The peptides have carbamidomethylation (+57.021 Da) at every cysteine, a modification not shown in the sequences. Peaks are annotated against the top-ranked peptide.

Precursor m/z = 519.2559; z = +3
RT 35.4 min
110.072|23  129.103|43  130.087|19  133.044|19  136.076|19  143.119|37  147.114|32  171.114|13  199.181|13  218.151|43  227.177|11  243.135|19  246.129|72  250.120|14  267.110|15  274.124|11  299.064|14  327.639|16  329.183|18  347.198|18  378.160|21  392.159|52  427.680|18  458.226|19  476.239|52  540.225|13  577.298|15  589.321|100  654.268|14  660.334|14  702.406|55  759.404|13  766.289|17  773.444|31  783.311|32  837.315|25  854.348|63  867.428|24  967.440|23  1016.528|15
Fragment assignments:
147.114,y1+ +K
218.151,y2+ +A
347.198,y3+ +E
476.239,y4+ +E
589.321,y5+ +L
702.406,y6+ +L
773.444,y7+ +A
1016.528,y9+ +NE
577.298,y10++ +H
274.124,b2+ +CI
540.225,b4+ +EH
654.268,b5+ +N
327.639,b5++
783.311,b6+ +E
392.159,b6++
854.348,b7+ +A
427.680,b7++
967.440,b8+ +L
129.103,y1-H2O+
130.087,y1-NH3+
329.183,y3-H2O+
458.226,y4-H2O+
766.289,b6-NH3+
837.315,b7-NH3+
133.044,a1+
246.129,a2+
199.181,int(LL-CO)
227.177,int(LL)
243.135,int(IE)
267.110,int(EH)
110.072,immonium H
Potential peptides:
#1 CIEHNEALLEEAK [0.99]
Formula: C65H106N18O24S; Bonds covered: 11 of 12; Protein match: Receptor-interacting serine/threonine-protein kinase 1 (RIPK1, Q13546); Position in protein: 53-65; Peptide ends: one end was not made by the enzyme; Order taken from the database: C1-I2

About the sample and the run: Source organism: Homo sapiens. Experimental condition: strain: HEK293T; material: cells; genotype: overexpression of Flag-tagged human RIPK1; treatment: anti-Flag pull-down of Flag-RIPK1; extract: anti-Flag immunoprecipitate, in-gel tryptic digest. Enzyme: trypsin. The peptide ions were fragmented by HCD; the mass spectrometer was Orbitrap Fusion.